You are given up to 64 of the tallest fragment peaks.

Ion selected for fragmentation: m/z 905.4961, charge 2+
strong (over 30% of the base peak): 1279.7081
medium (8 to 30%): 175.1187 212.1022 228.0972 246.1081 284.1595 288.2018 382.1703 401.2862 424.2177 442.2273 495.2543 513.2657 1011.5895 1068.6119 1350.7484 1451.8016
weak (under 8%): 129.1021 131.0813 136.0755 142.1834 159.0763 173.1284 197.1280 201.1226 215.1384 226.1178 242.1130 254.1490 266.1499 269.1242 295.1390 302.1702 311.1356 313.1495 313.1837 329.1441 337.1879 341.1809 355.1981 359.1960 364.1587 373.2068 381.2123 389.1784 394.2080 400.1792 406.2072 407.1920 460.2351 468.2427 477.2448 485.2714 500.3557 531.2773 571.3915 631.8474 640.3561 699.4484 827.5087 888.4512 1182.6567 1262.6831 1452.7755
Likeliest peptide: SASLTAPNGPSQQAVILR, probability 0.99
Modifications: none; Elemental formula: C77H132N24O26; Theoretical neutral mass: 1808.9745 Da; Mass error: +1.8 ppm; Explained intensity: 74%; Bond coverage: 15 of 17; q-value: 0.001; Neutral mass: 1808.978 Da
Fragment ions: 131.0813 (a2); 159.0763 (b2); 173.1284 (internal SL-CO); 175.1187 (y1); 197.1280 (internal LT-H2O); 201.1226 (internal SL); 212.1022 (internal PN); 215.1384 (internal LT); 228.0972 (b3-H2O); 242.1130 (internal GPS); 246.1081 (b3); 269.1242 (internal PNG); 284.1595 (internal SLT-H2O); 288.2018 (y2); 295.1390 (internal PSQ-H2O); 302.1702 (internal SLT); 313.1495 (internal PSQ); 341.1809 (b4-H2O); 359.1960 (b4); 373.2068 (internal ASLT); 401.2862 (y3); 442.2273 (b5-H2O); 460.2351 (b5); 500.3557 (y4); 513.2657 (b6-H2O); 531.2773 (b6); 571.3915 (y5); 631.8474 (y12-NH3^2+); 640.3561 (y12^2+); 699.4484 (y6); 827.5087 (y7); 1011.5895 (y9); 1068.6119 (y10); 1182.6567 (y11); 1262.6831 (y12-NH3); 1279.7081 (y12); 1350.7484 (y13); 1451.8016 (y14)

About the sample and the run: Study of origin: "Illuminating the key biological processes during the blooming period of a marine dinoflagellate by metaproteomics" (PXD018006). The sample comes from Prorocentrum donghaiense. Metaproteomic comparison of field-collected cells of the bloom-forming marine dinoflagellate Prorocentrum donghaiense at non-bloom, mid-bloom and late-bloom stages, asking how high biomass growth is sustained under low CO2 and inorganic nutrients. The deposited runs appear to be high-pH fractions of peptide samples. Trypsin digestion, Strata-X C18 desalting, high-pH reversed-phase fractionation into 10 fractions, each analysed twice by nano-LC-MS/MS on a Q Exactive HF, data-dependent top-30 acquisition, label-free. Experimental condition: material: cells (field phytoplankton); setting: coastal sea, dinoflagellate bloom area; extract: tryptic peptides, high-pH reversed-phase fraction. Proteolytic enzyme: trypsin. Acquisition details: instrument Q Exactive HF, fragmentation HCD.